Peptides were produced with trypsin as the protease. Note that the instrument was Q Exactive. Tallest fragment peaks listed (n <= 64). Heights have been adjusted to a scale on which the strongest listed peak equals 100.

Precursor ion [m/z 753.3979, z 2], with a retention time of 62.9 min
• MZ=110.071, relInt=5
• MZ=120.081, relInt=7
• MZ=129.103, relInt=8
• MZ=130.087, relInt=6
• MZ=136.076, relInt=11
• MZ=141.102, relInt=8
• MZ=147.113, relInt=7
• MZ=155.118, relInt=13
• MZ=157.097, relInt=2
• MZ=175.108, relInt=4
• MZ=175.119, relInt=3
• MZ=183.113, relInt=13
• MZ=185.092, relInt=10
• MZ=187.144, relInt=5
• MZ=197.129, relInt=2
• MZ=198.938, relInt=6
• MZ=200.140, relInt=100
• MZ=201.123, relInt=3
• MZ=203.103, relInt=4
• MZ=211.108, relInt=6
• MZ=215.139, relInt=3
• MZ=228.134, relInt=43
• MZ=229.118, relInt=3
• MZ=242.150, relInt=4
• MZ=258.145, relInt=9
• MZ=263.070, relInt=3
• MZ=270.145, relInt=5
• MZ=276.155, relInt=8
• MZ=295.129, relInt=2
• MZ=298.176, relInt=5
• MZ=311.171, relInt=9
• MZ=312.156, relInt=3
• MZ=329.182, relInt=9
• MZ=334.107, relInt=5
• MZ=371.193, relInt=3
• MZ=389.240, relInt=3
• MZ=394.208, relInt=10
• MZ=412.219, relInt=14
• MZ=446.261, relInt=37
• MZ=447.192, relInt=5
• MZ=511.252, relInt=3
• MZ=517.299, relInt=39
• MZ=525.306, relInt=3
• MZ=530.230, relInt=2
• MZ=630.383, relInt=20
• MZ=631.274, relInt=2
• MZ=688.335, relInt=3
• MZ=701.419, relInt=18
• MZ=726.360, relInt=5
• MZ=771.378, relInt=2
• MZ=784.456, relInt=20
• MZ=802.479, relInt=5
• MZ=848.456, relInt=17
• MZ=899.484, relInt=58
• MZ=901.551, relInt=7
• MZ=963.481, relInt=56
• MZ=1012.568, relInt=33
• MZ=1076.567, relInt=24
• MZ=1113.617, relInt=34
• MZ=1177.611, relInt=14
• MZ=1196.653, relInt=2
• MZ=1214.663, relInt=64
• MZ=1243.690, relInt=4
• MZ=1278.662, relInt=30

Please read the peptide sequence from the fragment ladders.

The 2+ precursor ion, m/z 753.3979, has neutral mass 1504.781 Da.

Stepping through the y ions from the C-terminus, beginning from water plus a proton (19.018):
y1 147.113: +128.095 = K
y2 276.155: +129.042 = E
y3 389.240: +113.085 = L/I
y4 446.261: +57.021 = G
y5 517.299: +71.038 = A
y6 630.383: +113.084 = L/I
y7 701.419: +71.036 = A
y8 848.456: +147.037 = M(+15.99)
y9 963.481: +115.025 = D
y10 1076.567: +113.086 = L/I
y11 1177.611: +101.044 = T
y12 1278.662: +101.051 = T
Delta mass, final y ion to intact peptide (MH+): 227.13 = a gap that could be A + R, or L/I + N, or Q + V

b fragments, read from the N-terminus, starting with one proton (1.007):
b2 228.134: +227.127 = a gap that could be A + R, or L/I + N, or Q + V
b3 329.182: +101.048 = T

Combined: (227.127 Da)TTLDM[Oxidation]ALAGLEK. These steps give only the mass of each gap. Each L may be isoleucine.

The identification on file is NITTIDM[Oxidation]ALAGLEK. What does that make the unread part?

227.127: NI, 227.127 by calculation
The whole peptide comes to 1504.781 Da, against 1504.781 measured.

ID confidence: 0.99
Peak identities: 129.103 y1-H2O, 130.087 y1-NH3, 147.113 y1, 175.108 TT-CO internal, 185.092 TT-H2O internal, 187.144 IT-CO internal, 197.129 IT-H2O internal, 200.140 a2, 201.123 ID-CO internal, 203.103 TT internal, 211.108 b2-NH3, 215.139 IT internal, 228.134 b2, 229.118 ID internal, 242.150 LAG internal, 258.145 y2-H2O, 263.070 DM[Oxidation] internal, 276.155 y2, 311.171 b3-H2O, 312.156 b3-NH3, 329.182 b3, 334.107 DM[Oxidation]A internal, 371.193 AGLE internal, 389.240 y3, 412.219 b4-H2O, 446.261 y4, 447.192 IDM[Oxidation]A internal, 517.299 y5, 525.306 b5-H2O, 630.383 y6, 701.419 y7, 784.456 y8-CH4SO, 848.456 y8, 899.484 y9-CH4SO, 963.481 y9, 1012.568 y10-CH4SO, 1076.567 y10, 1113.617 y11-CH4SO, 1177.611 y11, 1214.663 y12-CH4SO, 1278.662 y12